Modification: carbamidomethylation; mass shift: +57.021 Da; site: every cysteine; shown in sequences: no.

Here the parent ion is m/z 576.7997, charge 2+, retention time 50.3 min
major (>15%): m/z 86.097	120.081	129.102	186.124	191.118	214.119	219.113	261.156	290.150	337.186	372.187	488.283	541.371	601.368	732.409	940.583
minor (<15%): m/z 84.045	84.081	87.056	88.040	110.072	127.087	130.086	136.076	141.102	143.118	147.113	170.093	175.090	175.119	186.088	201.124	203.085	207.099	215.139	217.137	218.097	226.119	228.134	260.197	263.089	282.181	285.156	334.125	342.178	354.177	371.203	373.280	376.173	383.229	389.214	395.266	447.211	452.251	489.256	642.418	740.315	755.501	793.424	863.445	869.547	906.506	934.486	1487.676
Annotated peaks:
- 84.05: imm. Q-NH3
- 84.08: imm. K-NH3
- 86.10: imm. L/I
- 87.06: imm. N
- 120.08: imm. F
- 129.10: y1-H2O
- 130.09: y1-NH3
- 147.11: y1
- 175.09: internal-AM-CO
- 191.12: a2
- 203.09: internal-AM
- 219.11: b2
- 228.13: internal-VQ
- 261.16: y2
- 263.09: internal-MM
- 290.15: b3
- 334.13: internal-AMM
- 342.18: internal-VQN
- 371.20: y3-H2O
- 372.19: y3-NH3
- 376.17: internal-MML
- 389.21: y3
- 447.21: internal-AMML
- 488.28: y4
- 601.37: y5
- 732.41: y6
- 863.45: y7
- 934.49: y8
Possible peptides: {"FAAMMLVQNK": "99%"}
Formula: C51H85N13O13S2; Calculated monoisotopic mass: 1151.5831 Da; Share of listed intensity explained: 56%; Bonds covered: 8 of 9; Observed mass: 1151.585 Da; Order taken from the database: F1-A2
Likely interfering peptide: NVANLTPAILK/2 at m/z 577.35, with b2 214.12, y2 260.20, b3 285.16, y3 373.28, y5 541.37, y6 642.42, y7 755.50, y8 869.55, y9 940.58

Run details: Conditions of this sample: organism: Treponema phagedenis; material: cell pellet. Enzyme: trypsin. The data come from Q Exactive.